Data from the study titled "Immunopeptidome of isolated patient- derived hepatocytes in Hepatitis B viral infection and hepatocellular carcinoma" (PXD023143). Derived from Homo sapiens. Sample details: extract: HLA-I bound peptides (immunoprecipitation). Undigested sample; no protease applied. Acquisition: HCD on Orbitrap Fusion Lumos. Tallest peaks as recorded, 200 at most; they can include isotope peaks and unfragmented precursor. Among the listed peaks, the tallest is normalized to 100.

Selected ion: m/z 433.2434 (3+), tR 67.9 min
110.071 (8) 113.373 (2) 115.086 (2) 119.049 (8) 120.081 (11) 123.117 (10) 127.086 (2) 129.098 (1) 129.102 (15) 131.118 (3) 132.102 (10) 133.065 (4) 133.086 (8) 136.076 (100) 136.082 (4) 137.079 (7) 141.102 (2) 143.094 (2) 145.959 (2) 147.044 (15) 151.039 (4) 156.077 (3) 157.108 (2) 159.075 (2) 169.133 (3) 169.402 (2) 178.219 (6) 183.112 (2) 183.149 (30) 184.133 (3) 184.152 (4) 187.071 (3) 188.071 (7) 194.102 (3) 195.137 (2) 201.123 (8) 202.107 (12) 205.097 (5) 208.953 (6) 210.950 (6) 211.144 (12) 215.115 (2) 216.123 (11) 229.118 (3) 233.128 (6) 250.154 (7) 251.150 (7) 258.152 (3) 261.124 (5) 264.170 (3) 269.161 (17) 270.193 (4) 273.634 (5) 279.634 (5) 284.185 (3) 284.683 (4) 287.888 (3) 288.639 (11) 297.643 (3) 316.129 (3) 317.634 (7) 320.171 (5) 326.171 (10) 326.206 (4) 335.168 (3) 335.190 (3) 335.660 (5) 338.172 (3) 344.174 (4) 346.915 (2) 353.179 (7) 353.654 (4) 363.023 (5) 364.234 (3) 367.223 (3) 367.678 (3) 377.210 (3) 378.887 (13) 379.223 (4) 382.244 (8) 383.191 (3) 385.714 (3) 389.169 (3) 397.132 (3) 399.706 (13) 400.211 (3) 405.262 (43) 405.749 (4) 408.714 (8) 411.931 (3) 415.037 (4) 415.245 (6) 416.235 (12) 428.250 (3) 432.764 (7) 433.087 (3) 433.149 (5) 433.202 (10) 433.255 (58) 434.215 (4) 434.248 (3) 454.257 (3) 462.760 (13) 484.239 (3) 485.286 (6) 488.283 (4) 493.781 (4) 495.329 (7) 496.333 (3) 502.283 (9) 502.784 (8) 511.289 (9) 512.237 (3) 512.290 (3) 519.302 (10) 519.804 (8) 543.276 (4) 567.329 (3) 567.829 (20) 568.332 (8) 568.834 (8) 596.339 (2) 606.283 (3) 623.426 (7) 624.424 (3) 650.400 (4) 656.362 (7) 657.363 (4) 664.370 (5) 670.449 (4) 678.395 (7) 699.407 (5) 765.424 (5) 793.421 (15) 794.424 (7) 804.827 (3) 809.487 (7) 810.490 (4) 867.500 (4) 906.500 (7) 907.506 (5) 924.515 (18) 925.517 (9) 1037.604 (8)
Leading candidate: YPLDGEKILHI
Posterior probability: 99%
Modified residues: none
Calculated monoisotopic mass: 1296.7078 Da
Backbone bonds with an ion: 9 of 10
From protein: Actin-related protein 10 (ACTR10, Q9NZ32)
Precursor neutral mass: 1296.708 Da
Identified fragments: imm(H) at 110.071, y1 at 132.102, imm(Y) at 136.076, imm(Y)+i at 137.079, a2 at 233.128, y2-H2O at 251.150, b2 at 261.124, y2 at 269.161, int(PLD) at 326.171, y3-H2O at 364.234, y10³⁺ at 378.887, y10³⁺+i at 379.223, y3 at 382.244, int(PLDG) at 383.191, int(GEKI) at 428.250, y8²⁺ at 462.760, y4 at 495.329, y4+i at 496.333, int(PLDGE) at 512.237, y9²⁺ at 519.302, y9²⁺+i at 519.804, y10²⁺ at 567.829, y10²⁺+i at 568.332, y10²⁺+2i at 568.834, y5 at 623.426, y5+i at 624.424, y7 at 809.487, y7+i at 810.490, y8-H2O at 906.500, y8-H2O+i at 907.506, y8 at 924.515, y8+i at 925.517, y9 at 1037.604